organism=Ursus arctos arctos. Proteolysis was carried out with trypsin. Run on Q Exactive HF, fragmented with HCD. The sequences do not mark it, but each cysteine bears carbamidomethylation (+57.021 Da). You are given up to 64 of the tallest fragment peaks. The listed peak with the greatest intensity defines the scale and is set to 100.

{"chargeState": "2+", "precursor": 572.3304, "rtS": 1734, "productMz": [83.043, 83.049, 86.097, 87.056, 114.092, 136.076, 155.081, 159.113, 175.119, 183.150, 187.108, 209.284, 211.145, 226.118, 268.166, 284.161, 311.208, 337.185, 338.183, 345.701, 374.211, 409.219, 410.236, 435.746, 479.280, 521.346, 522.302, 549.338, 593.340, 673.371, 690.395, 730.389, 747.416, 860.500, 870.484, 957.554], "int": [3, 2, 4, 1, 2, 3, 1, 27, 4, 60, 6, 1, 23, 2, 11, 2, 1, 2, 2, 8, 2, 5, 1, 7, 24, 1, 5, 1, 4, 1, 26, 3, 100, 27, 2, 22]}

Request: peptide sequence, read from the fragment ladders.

The precursor ion at m/z 572.3304 carries charge 2+, so its neutral mass is 1142.646 Da.

y series | from C-terminus | start H2O + H+ (19.018):
y1 175.119: +156.101 = R
y2 338.183: +163.064 = Y
y3 409.219: +71.036 = A
y4 522.302: +113.083 = L/I
y5 593.340: +71.038 = A
y6 690.395: +97.055 = P
y7 747.416: +57.021 = G
y8 860.500: +113.084 = L/I
y9 957.554: +97.054 = P
Delta mass, final y ion to intact peptide (MH+): 186.10 = a gap that could be S + V

b series, N-terminal end first, starting from the mass of a proton (1.007):
b2 187.108: +186.101 = a gap that could be S + V
b3 284.161: +97.053 = P

Putting the steps together: [gap 186.101]PLGPALAYR. This is not a full sequence. Read L as L or I.

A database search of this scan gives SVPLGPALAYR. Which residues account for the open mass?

SV accounts for the 186.101 gap (calc. 186.100).
The peptide's calculated mass is 1142.645 Da.

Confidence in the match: 99%
Matched peaks: 86.097 [imm L/I] | 136.076 [imm Y] | 155.081 [int. GP] | 159.113 [a2] | 175.119 [y1] | 183.150 [int. PL-CO] | 187.108 [b2] | 211.145 [int. PL] | 226.118 [int. GPA] | 268.166 [int. PLG] | 284.161 [b3] | 337.185 [y6-NH3 2+] | 338.183 [y2] | 345.701 [y6 2+] | 374.211 [y7 2+] | 409.219 [y3] | 479.280 [y9 2+] | 522.302 [y4] | 549.338 [int. PLGPAL] | 593.340 [y5] | 673.371 [y6-NH3] | 690.395 [y6] | 730.389 [y7-NH3] | 747.416 [y7] | 860.500 [y8] | 957.554 [y9]